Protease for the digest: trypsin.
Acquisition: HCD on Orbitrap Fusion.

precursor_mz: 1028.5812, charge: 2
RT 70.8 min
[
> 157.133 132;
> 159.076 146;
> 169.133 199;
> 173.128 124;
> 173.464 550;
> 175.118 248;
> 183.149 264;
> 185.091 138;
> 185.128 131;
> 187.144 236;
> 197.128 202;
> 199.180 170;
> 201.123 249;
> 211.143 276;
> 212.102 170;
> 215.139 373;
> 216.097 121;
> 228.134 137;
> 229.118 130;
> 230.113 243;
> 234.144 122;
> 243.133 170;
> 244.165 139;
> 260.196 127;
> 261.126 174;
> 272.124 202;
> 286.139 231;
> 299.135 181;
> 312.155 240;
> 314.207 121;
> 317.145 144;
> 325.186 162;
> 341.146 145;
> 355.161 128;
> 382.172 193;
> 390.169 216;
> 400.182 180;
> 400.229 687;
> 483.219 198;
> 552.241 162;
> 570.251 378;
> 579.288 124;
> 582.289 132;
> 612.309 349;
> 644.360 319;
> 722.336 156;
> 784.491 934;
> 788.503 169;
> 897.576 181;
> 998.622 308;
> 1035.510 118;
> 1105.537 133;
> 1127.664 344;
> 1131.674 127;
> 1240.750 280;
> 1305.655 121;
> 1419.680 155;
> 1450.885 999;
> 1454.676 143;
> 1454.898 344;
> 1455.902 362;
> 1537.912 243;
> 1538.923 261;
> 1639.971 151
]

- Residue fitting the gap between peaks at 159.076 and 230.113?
  Here the gap is 71.037, a match for alanine (A) with its residue mass of 71.037.

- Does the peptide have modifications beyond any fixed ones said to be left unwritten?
  No, none to report.

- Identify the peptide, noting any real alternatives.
  1. TGASTTSPIIETLPINTVIK 99%

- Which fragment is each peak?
  260.196 -> y2, 784.491 -> y7, 897.576 -> y8, 998.622 -> y9, 1127.664 -> y10, 1240.750 -> y11, 1450.885 -> y13, 1537.912 -> y14, 159.076 -> b2, 230.113 -> b3, 317.145 -> b4, 212.102 -> b3-H2O, 299.135 -> b4-H2O, 400.182 -> b5-H2O, 216.097 -> internal GAS, 286.139 -> internal TSP, 314.207 -> internal TVI, 325.186 -> internal PIN, 1538.923 -> y14 13C